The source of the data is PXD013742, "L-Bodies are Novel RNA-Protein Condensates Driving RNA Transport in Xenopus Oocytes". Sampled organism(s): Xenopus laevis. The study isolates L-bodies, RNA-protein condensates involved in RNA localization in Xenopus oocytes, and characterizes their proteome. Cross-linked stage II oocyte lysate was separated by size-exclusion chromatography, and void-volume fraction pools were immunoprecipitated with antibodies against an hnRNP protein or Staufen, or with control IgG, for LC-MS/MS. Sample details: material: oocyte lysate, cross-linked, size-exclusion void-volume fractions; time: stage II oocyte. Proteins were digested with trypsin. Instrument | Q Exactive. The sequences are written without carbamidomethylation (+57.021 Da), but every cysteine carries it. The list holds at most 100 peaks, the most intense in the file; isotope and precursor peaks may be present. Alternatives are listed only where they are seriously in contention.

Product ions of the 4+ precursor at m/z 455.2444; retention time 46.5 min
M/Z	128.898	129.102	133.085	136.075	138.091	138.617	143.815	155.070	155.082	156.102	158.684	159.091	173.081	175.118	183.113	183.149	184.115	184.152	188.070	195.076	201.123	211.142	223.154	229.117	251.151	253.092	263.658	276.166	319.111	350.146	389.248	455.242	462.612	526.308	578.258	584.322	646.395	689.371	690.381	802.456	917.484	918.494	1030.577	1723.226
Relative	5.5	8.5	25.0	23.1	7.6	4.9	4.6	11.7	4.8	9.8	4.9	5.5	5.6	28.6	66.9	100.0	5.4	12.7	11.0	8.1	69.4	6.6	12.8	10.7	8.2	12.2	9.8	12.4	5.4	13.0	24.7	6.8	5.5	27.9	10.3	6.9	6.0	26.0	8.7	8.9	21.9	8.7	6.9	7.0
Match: EVPIPDHIDIYHLTR
How sure: 0.99
Elemental formula: C83H128N22O24
Mass error: +0.7 ppm
Explained intensity: 66%
Bond coverage: 8 of 14
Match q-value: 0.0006
Residues whose order the peaks leave open: E1-V2, P3-I8
Interpreted peaks:
Imm-Y 136.075
y1+ 175.118
int(PI-CO) 183.149
int(PI-CO) isotope 184.152
a2+ 201.123
int(PI) 211.142
int(HI-CO) 223.154
b2+ 229.117
int(HI) 251.151
int(DH) 253.092
y4++ 263.658
y2+ 276.166
int(PDH) 350.146
y3+ 389.248
precursor++++ 455.242
y4+ 526.308
int(PDHID) 578.258
y5+ 689.371
y6+ 802.456
y7+ 917.484
y7+ isotope 918.494